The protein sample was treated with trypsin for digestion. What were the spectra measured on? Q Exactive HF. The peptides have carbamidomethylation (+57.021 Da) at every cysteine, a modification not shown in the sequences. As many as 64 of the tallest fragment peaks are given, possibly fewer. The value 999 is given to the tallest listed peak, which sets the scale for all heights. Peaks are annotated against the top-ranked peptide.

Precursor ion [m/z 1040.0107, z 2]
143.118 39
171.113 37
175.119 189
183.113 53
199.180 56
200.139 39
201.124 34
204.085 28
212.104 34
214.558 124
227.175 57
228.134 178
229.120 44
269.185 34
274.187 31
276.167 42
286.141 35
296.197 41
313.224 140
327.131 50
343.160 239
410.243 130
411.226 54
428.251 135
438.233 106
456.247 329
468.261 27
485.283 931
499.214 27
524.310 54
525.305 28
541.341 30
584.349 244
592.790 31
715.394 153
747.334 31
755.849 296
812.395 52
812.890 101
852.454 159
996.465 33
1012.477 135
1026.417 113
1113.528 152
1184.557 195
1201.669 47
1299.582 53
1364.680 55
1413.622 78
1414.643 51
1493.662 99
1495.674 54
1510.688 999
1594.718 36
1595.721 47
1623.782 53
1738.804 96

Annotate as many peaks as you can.
175.119	y1 +R
274.187	y2 +V
485.283	y4 +PN
584.349	y5 +V
715.394	y6 +M
852.454	y7 +H
1012.477	y8 +C
1113.528	y9 +T
1184.557	y10 +A
592.790	y10^2
1299.582	y11 +D
1413.622	y12 +N
1510.688	y13 +P
755.849	y13^2
1623.782	y14 +L
812.395	y14^2
1738.804	y15 +D
171.113	b2 +LG
228.134	b3 +G
456.247	b5 +ID
1495.674	b14
1594.718	b15 +V
468.261	y4-NH3
1493.662	y13-NH3
747.334	y13-NH3^2
438.233	b5-H2O
143.118	a2
200.139	a3
428.251	a5
201.124	ID-CO internal
212.104	PN internal
229.120	ID internal
286.141	GID internal
327.131	PND internal
343.160	GGID internal
410.243	VPNV internal
499.214	PNDAT internal
812.890	y14^2 iso1
1595.721	b15 iso1

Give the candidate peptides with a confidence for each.
LGGIDLPNDATCHMVPNVR
Confidence in the match: 0.99

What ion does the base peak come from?
m/z 1510.688 = y13; the last 13 residues (PNDATCHMVPNVR), charge 1+.